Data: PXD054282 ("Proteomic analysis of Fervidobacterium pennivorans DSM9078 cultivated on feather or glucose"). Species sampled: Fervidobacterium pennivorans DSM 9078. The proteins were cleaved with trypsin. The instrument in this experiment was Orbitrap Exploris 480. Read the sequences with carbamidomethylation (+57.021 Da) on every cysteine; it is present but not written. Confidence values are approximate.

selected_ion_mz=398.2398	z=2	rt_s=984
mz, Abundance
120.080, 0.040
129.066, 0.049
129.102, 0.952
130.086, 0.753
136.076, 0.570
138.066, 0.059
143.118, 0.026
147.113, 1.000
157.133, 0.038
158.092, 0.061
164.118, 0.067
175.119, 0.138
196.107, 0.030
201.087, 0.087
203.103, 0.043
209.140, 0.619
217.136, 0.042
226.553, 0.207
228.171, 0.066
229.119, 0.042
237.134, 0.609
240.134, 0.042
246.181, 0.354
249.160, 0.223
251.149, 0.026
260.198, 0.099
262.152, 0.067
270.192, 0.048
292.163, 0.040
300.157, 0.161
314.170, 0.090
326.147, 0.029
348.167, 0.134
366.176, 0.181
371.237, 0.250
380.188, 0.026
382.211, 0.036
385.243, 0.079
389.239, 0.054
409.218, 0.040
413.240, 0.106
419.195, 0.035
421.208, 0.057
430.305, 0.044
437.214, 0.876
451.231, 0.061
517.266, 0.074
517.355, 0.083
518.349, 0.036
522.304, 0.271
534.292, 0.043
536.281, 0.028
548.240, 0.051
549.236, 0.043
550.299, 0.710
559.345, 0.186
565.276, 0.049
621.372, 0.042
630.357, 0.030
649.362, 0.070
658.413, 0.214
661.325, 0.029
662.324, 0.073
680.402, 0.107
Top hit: HVEAIVK
Match confidence: 99%
Runners-up: none
Mods: none | Formula: C36H62N10O10 | Explained intensity: 70% | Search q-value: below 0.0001 | Source protein: Dehydrogenase (Ferpe_2053, H9UF06) | Measured neutral mass: 794.465 Da | Order taken from the database: none
Fragment matches:
mz,ion
147.11,y1+
129.10,y1-H2O+
437.21,b4+
130.09,y1-NH3+
550.30,b5+
209.14,a2+
237.13,b2+
246.18,y2+
522.30,a5+
658.41,y6+
559.35,y5+
366.18,b3+
300.16,int VEA
348.17,b3-H2O+
413.24,int VEAI
314.17,int EAI
201.09,int EA
649.36,b6+
228.17,y2-H2O+
430.31,y4+
229.12,int VE
621.37,a6+
409.22,a4+